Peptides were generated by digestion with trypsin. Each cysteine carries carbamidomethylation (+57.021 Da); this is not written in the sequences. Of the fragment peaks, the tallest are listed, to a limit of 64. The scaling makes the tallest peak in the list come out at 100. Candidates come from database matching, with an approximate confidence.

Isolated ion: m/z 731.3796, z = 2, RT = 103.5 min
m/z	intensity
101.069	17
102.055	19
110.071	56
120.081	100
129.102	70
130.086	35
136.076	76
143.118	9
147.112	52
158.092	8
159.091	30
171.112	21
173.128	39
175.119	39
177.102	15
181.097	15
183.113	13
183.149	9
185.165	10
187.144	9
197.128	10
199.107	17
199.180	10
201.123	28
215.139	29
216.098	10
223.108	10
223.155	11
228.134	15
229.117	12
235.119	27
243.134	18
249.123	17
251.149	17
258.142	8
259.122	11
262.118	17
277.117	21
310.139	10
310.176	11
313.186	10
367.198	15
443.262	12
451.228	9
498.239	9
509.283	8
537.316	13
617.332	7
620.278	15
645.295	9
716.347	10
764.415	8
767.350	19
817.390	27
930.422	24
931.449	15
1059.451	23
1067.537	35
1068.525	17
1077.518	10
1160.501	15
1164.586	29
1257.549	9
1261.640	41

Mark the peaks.
120.081 → immonium F
136.076 → immonium Y
129.102 → y(1)-H2O
110.071 → immonium H
147.112 → y(1)
1261.640 → y(11)
173.128 → a(2)
130.086 → y(1)-NH3
1067.537 → y(9)
1164.586 → y(10)
215.139 → internal-LT
201.123 → b(2)
235.119 → internal-PH
817.390 → y(7)
251.149 → internal-HL
367.198 → y(3)
183.113 → b(2)-H2O
310.176 → y(2)
223.155 → internal-HL-CO
197.128 → internal-LT-H2O
716.347 → y(6)
498.239 → y(4)
187.144 → internal-LT-CO

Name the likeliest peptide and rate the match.
SLPPHLTAFMGYK - firm, 99%
Further peaks fit a co-eluting peptide: GFPTEYFCTSPR [z=2] - y(1) 175.119, y(5) 620.278, y(6) 767.350, y(8) 1059.451, y(9) 1160.501, y(10) 1257.549